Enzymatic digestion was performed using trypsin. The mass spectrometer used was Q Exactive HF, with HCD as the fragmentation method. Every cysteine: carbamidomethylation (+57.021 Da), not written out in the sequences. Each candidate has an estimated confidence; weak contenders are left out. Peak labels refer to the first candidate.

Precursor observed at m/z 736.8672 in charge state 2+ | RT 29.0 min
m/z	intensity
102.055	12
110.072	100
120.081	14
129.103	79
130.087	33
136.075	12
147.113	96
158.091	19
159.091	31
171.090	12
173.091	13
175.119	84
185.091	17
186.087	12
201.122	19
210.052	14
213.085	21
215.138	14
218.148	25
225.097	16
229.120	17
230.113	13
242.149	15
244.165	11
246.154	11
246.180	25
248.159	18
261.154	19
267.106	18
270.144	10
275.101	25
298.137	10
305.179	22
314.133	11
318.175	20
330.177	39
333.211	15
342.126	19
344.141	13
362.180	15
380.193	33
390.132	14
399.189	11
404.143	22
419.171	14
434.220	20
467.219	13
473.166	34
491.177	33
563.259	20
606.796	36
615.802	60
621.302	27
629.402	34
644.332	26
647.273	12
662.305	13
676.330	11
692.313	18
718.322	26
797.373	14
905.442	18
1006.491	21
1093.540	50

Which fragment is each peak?
147.11  y1
218.15  y2
305.18  y3
434.22  y4
563.26  y5
905.44  y8
1006.49  y9
1093.54  y10
615.80  y11²⁺
380.19  b3
467.22  b4
797.37  b7
399.19  b7²⁺
129.10  y1-H2O
130.09  y1-NH3
201.12  y2-NH3
606.80  y11-H2O²⁺
362.18  b3-H2O
215.14  a2
102.06  immonium E
110.07  immonium H

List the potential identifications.
* LEHSTTQIEESAK, probability 99%

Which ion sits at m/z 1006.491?
That peak, m/z 1006.491, is y9: the last 9 residues (TTQIEESAK), charge 1+.

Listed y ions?
y1, y2, y3, y4, y5, y8, y9, y10 and y11.